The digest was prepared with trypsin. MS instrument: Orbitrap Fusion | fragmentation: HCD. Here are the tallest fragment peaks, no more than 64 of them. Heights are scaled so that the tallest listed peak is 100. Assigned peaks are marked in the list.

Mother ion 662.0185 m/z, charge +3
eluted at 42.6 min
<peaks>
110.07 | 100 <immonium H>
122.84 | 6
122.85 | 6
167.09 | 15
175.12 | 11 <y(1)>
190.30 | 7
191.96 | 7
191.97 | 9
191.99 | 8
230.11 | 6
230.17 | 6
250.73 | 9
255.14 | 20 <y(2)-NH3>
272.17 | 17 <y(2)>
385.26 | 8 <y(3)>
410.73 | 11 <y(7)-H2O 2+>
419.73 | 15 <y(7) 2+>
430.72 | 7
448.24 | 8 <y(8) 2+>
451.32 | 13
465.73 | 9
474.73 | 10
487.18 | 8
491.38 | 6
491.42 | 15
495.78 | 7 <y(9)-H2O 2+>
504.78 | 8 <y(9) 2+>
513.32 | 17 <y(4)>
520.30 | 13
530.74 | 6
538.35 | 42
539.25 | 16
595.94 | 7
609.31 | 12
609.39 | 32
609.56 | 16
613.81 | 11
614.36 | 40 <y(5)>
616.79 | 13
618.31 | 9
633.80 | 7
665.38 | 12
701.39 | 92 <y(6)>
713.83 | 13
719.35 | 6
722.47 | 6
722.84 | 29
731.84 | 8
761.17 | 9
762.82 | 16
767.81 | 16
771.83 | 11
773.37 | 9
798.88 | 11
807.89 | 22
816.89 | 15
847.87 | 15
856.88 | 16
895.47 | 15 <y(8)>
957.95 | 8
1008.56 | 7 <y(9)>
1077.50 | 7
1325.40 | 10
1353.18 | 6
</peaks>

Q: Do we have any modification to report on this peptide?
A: Yes. The peptide carries the following: a TMTpro tag on the N-terminus.

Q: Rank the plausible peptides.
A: (+304.21)-SERSPDLGHSTQIPR - 0.99

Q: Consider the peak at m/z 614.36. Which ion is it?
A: The ion y(5) accounts for m/z 614.36: the last 5 residues (TQIPR), charge 1+.